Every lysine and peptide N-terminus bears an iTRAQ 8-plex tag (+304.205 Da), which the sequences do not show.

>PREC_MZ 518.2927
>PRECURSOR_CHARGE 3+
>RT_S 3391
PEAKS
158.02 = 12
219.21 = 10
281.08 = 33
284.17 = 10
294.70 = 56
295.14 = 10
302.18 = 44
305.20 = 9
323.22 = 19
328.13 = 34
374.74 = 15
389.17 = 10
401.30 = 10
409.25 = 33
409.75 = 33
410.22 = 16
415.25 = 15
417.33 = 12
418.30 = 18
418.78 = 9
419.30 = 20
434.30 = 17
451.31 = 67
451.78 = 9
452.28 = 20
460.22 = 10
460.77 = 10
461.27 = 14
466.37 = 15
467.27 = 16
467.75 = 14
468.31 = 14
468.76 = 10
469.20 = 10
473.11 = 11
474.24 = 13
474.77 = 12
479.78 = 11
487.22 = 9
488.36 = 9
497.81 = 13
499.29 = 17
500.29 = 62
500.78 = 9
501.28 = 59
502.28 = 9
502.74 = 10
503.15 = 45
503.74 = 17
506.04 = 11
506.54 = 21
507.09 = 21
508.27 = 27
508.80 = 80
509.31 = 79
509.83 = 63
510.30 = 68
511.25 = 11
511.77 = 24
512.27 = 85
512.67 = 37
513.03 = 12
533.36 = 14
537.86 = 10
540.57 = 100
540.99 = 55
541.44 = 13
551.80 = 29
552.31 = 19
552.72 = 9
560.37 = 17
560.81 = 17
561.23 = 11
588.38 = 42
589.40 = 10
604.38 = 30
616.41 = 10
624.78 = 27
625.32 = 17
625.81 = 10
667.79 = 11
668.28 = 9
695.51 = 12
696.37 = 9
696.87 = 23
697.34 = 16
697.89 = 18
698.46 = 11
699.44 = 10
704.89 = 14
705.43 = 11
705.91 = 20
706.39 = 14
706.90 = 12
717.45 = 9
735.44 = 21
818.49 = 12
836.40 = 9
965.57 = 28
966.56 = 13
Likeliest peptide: EVAMTEHK
Reliability: 0.99
Next best: none in contention
Error: +1.4 ppm
Backbone bonds with an ion: 7 of 7
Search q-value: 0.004
Observed mass: 1551.856 Da
Order not shown by the fragments: none
Labelled peaks:
- y1, 451.31
- y2, 588.38
- y2^2, 294.70
- y3, 717.45
- y4, 818.49
- y4^2, 409.75
- y7^2, 560.37
- b1, 434.30
- b2, 533.36
- b3, 604.38
- b4, 735.44
- b5, 836.40
- b5^2, 418.78
- b6, 965.57
- precursor-H2O^3, 512.27
- y2 isotope, 589.40
- b6 isotope, 966.56

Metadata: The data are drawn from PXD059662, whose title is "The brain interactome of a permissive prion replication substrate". Species of origin: Mus musculus. Digest: trypsin. Mass spectrometer: Orbitrap Fusion. Fragmentation method: CID. MS2 resolution: low (0.5 m/z tolerance).